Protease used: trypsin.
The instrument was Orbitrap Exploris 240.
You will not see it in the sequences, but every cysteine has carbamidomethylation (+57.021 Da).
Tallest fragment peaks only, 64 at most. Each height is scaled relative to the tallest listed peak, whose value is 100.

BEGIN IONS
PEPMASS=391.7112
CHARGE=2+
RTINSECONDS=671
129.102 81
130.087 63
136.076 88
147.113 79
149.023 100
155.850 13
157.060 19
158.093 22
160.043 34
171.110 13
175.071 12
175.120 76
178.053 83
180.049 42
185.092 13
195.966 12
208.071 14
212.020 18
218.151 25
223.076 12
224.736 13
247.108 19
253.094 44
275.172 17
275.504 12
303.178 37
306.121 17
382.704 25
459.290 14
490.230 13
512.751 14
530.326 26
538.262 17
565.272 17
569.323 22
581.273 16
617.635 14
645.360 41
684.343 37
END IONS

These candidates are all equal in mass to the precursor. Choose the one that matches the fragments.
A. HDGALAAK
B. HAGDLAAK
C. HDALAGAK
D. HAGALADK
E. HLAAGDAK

C, peptide HDALAGAK.

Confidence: 99%
Peak identities: 129.102 -> y1-H2O+ | 130.087 -> y1-NH3+ | 147.113 -> y1+ | 218.151 -> y2+ | 253.094 -> b2+ | 275.172 -> y3+ | 306.121 -> b3-H2O+ | 382.704 -> precursor-H2O++ | 459.290 -> y5+ | 530.326 -> y6+ | 565.272 -> b6+ | 645.360 -> y7+